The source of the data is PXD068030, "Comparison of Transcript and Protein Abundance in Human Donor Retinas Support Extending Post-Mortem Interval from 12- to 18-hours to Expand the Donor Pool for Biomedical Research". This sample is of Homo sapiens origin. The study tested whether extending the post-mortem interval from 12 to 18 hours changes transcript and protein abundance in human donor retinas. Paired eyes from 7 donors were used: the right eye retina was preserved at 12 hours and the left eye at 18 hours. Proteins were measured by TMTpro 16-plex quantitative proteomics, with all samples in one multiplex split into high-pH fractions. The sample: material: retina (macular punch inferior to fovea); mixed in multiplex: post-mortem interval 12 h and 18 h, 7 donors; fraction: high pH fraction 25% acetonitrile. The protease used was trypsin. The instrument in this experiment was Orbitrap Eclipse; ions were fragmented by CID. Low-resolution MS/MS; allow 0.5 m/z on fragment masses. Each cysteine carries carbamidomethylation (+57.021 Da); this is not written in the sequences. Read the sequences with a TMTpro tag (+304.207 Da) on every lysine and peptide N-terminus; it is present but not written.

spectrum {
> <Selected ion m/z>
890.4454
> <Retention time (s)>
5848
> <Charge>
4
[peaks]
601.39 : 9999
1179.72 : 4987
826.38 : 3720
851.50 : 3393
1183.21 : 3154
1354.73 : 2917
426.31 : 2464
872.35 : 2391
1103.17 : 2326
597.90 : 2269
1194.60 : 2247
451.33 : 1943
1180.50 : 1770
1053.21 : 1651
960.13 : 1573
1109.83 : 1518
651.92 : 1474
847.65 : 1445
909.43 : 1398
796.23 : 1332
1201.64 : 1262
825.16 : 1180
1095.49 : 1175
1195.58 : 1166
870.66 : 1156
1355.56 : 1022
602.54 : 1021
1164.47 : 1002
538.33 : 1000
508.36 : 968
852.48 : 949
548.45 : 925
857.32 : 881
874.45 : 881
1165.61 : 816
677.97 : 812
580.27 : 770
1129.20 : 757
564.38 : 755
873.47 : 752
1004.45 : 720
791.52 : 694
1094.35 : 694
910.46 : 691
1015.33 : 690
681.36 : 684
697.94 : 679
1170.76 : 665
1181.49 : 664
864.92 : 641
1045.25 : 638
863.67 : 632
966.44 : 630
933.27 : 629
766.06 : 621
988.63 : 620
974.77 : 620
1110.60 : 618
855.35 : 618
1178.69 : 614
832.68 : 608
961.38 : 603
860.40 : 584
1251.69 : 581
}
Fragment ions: y1 451.33; y2 538.33; y5 851.50; y5²⁺ 426.31; y9 1201.64; y9²⁺ 601.39; y10²⁺ 651.92; y12²⁺ 766.06; y13²⁺ 847.65; y17²⁺ 1103.17; y18²⁺ 1183.21; b3 681.36; b4 796.23; b5 909.43; b6 966.44; b7 1095.49; b7²⁺ 548.45; b8 1194.60; b8²⁺ 597.90; b9²⁺ 677.97; b16²⁺ 1129.20; b17²⁺ 1179.72; b21²⁺ or b9 1354.73; y5+i 852.48; b5+i 910.46; b8+i 1195.58
Rank 1: DNFDIGEVCPWEVYDLTPGPVPSESK (99%)
Intensity explained: 59%
Organism: Homo sapiens
Observed mass: 3557.752 Da
Residues whose order the peaks leave open: D1-F3, P10-V13, D15-L16, P18-V21, P22-E24